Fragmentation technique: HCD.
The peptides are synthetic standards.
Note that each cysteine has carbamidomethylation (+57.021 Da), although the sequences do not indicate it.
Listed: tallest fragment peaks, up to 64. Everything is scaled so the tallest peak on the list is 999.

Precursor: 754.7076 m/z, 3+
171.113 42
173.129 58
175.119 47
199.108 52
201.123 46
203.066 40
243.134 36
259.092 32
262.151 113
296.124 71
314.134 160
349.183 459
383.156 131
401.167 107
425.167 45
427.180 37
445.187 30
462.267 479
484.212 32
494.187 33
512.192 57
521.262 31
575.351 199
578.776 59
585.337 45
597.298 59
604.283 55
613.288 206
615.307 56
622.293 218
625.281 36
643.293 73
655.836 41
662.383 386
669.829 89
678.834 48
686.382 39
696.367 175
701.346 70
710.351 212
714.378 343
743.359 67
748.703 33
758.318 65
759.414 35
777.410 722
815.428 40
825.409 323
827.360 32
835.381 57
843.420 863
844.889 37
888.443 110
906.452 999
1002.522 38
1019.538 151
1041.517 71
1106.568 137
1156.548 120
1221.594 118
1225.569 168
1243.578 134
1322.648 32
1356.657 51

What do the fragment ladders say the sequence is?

Taking the precursor at m/z 754.7076 with its charge of 3+, we get a neutral mass of 2261.101 Da.

y ladder (C-terminus first), start = water + proton (19.018):
y1 175.119: +156.101 = R
y2 262.151: +87.032 = S
y3 349.183: +87.032 = S
y4 462.267: +113.084 = L/I
y5 575.351: +113.084 = L/I
y6 662.383: +87.032 = S
y7 777.410: +115.027 = D
y8 906.452: +129.042 = E
y9 1019.538: +113.086 = L/I
y10 1106.568: +87.030 = S
y11 1221.594: +115.026 = D
y12 1322.648: +101.054 = T
Taking the last y ion from MH+ leaves 939.46 = a gap, not read here

We read the b series from the N-terminus, starting from a proton (1.007):
b2 259.092: +258.085 = tentatively E + E
b? 615.307: +356.215 = a gap, not read here
b? 714.378: +99.071 = V
b? 843.420: +129.042 = E
b? 1041.517: +198.097 = possibly P + T (order not shown)
b? 1156.548: +115.031 = D
b? 1243.578: +87.030 = S
b? 1356.657: +113.079 = L/I

From b 843.420, y 1322.648 and the neutral mass: 97.05 = P

Result: {258.085}{356.215}VEPTDSLEDSLLSSR, incomplete where a mass is shown. I and L are not distinguished.

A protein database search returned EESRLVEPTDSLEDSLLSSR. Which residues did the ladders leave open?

Gap 258.085 -> EE (258.085)
Gap 356.215 -> SRL (356.217)
Its calculated mass is 2261.102 Da, and the precursor gives 2261.101.

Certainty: 0.99
Assignments: 171.11 -> int. PT-CO, 173.13 -> int. SL-CO, 175.12 -> y1, 199.11 -> int. PT, 201.12 -> int. SL, 203.07 -> int. DS, 243.13 -> int. LE, 259.09 -> b2, 262.15 -> y2, 296.12 -> int. PTD-H2O, 314.13 -> int. PTD, 349.18 -> y3, 401.17 -> int. PTDS, 462.27 -> y4, 484.21 -> b4-H2O, 521.26 -> b9 2+, 575.35 -> y5, 578.78 -> b10 2+, 597.30 -> b5-H2O, 613.29 -> b11-H2O 2+, 615.31 -> b5, 622.29 -> b11 2+, 643.29 -> int. PTDSLE, 662.38 -> y6, 669.83 -> b12-H2O 2+, 678.83 -> b12 2+, 686.38 -> a6, 696.37 -> b6-H2O, 701.35 -> y13-H2O 2+, 710.35 -> y13 2+, 714.38 -> b6, 743.36 -> b13 2+, 748.70 -> precursor-H2O 3+, 777.41 -> y7, 815.43 -> a7, 825.41 -> b7-H2O, 835.38 -> b15-H2O 2+, 843.42 -> b7, 888.44 -> y8-H2O, 906.45 -> y8, 1002.52 -> y18 2+, 1019.54 -> y9, 1041.52 -> b9, 1106.57 -> y10, 1156.55 -> b10, 1221.59 -> y11, 1225.57 -> b11-H2O, 1243.58 -> b11, 1322.65 -> y12, 1356.66 -> b12